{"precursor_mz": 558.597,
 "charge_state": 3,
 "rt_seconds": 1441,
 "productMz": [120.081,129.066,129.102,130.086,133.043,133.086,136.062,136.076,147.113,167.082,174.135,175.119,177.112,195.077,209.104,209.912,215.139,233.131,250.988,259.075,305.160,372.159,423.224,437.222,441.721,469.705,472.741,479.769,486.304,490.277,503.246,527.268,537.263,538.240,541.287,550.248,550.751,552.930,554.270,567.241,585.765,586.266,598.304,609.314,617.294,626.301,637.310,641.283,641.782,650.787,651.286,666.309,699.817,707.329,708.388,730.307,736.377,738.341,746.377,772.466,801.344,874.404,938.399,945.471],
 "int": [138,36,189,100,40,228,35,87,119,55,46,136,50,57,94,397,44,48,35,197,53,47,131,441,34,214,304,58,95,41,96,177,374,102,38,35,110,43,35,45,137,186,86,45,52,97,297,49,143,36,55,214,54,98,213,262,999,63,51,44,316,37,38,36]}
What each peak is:
  147.113 y_1 +K
  567.241 y_5
  730.307 y_6 +Y
  801.344 y_7 +A
  938.399 y_8 +H
  469.705 y_8++
  538.240 b_3 +RW(diox)Y
  637.310 b_4 +V
  736.377 b_5 +V
  437.222 b_6++ +H
  472.741 b_7++ +A
  554.270 b_8++ +Y
  626.301 b_10++ +SG
  699.817 b_11++ +M(ox)
  129.102 y_1-H2O
  130.086 y_1-NH3
  503.246 y_5-CH4SO
  666.309 y_6-CH4SO
  874.404 y_8-CH4SO
  617.294 b_10-H2O++
  609.314 a_4
  537.263 precursor-CH4SO+++
  209.104 internal-HA
  136.076 immonium Y
Proposed peptides:
#1 RW(diox)YVVHAYSGM(ox)EK, probability 0.85
Molecular formula: C75H108N20O22S
Matched intensity: 56%
Bond coverage: 9 of 12
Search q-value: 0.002
From protein: Transcription termination/antitermination protein NusG (nusG, Q0K601)
Species: Cupriavidus necator
Stretches of unproven order: R1-Y3, S9-G10

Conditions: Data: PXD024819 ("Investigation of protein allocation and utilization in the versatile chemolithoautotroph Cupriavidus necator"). Material from Cupriavidus necator H16 was analysed. Recorded for this sample: strain: H16 (DSM 428); genome: GCA_000009285.2; material: whole cells; setting: chemostat steady state; medium: minimal medium, ammonium limitation (fructose carbon source); dilution rate: 0.25 per hour. The proteins had been digested by trypsin. Instrument: Q Exactive HF, HCD.